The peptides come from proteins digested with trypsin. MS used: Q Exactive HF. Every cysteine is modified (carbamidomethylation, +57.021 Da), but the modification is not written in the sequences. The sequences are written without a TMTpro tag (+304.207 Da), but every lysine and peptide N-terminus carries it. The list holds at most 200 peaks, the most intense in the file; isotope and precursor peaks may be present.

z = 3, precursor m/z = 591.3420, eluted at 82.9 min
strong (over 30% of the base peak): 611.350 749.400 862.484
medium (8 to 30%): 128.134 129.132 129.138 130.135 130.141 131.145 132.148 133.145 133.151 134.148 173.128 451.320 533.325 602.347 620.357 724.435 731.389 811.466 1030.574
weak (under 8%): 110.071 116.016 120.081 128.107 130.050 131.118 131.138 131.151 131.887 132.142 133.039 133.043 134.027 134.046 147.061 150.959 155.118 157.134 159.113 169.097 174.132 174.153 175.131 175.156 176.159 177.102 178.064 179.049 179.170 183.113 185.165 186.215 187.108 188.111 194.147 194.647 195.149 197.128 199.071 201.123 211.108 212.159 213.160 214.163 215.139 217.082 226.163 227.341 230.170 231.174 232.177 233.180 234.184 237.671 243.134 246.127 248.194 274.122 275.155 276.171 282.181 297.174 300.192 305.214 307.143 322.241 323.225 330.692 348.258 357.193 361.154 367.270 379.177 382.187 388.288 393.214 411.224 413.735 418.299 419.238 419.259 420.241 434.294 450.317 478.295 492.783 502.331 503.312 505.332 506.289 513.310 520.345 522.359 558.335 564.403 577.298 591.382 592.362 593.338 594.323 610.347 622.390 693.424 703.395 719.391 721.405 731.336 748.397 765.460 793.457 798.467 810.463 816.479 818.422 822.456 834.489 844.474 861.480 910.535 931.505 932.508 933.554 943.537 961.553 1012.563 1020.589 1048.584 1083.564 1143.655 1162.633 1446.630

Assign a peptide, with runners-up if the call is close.
DLSELVSICK
Estimated confidence: very strong

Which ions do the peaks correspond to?
reporter at 128.134 | reporter at 129.132 | reporter at 129.138 | reporter at 130.135 | reporter at 130.141 | reporter at 131.138 | reporter at 131.145 | reporter at 131.151 | reporter at 132.142 | reporter at 132.148 | imm C(cam) at 133.043 | reporter at 133.145 | reporter at 133.151 | reporter at 134.148 | int. VS-CO at 159.113 | int. VS-H2O at 169.097 | int. LS-CO at 173.128 | int. LS-CO iso1 at 174.132 | int. LS-H2O at 183.113 | int. LV-CO at 185.165 | int. VS at 187.108 | int. VS iso1 at 188.111 | int. SE-H2O at 199.071 | int. LS at 201.123 | int. LV at 213.160 | int. LV iso1 at 214.163 | int. EL-CO at 215.139 | int. SE at 217.082 | y1²⁺ at 226.163 | int. EL at 243.134 | int. IC-CO at 246.127 | int. IC at 274.122 | int. LVS-H2O at 282.181 | int. LVS at 300.192 | whole tag at 305.214 | int. SIC at 361.154 | b1 at 420.241 | y1-NH3 at 434.294 | y1 at 451.320 | y6-H2O²⁺ at 503.312 | a2 at 505.332 | b2 at 533.325 | y2-H2O at 593.338 | y2-NH3 at 594.323 | b3-H2O at 602.347 | y2 at 611.350 | b3 at 620.357 | a4 at 721.405 | y3 at 724.435 | b4-H2O at 731.389 | b4 at 749.400 | y4-H2O at 793.457 | y4 at 811.466 | a5 at 834.489 | b5-H2O at 844.474 | b5 at 862.484 | y5 at 910.535 | a6 at 933.554 | b6-H2O at 943.537 | b6 at 961.553 | a7 at 1020.589 | b7-H2O at 1030.574 | b7 at 1048.584 | b8-H2O at 1143.655

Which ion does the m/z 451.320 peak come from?
It is y1 at m/z 451.320: the last residue (K), charge 1+.

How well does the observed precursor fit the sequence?
A theoretical m/z of 591.3422 puts the error at -0.3 ppm.

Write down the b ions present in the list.
b1, b2, b3, b4, b5, b6 and b7.

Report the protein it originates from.
Phosphoinositide phospholipase C (Plcl2, F1M324), residues 618 to 627.